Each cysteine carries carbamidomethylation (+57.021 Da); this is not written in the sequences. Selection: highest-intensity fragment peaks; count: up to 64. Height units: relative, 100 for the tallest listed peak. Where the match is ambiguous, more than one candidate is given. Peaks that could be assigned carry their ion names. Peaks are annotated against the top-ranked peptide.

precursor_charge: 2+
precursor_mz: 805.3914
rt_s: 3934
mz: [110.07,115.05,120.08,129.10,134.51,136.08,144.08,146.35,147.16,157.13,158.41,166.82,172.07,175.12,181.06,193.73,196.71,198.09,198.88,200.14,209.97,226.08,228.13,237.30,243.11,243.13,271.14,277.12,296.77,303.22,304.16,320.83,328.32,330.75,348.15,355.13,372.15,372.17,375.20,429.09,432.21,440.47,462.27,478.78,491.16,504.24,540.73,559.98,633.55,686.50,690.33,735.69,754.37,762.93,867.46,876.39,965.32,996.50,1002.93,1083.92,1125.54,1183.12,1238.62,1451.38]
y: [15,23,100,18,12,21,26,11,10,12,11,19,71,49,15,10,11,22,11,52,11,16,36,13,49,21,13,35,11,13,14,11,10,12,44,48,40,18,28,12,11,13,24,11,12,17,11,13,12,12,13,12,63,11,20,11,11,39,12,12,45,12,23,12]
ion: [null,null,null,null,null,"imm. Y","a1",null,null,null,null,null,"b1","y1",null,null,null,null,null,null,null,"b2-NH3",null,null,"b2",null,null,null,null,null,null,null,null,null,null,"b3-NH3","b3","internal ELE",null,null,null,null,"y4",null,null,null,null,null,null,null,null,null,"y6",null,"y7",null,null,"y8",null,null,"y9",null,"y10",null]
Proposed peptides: {"[Carbamyl]-QAELEEIYESSIR": "99%"}
Mods: carbamylation on the N-terminus
Elemental formula: C68H108N18O27
Error: +3.2 ppm
Intensity explained: 39%
From protein: Adhesion G protein-coupled receptor E5 (ADGRE5, P48960)
Organism: Homo sapiens
Neutral mass: 1608.768 Da

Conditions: The biological source of the sample is Homo sapiens. Conditions of this sample: clinical group: histologically normal; time: adult; material: monocytes; extract: basic reversed-phase peptide fractionation; method: basic reversed-phase fractionation, LTQ Orbitrap Velos; fraction: 21. Proteins were proteolysed with trypsin. Fragmentation technique: HCD.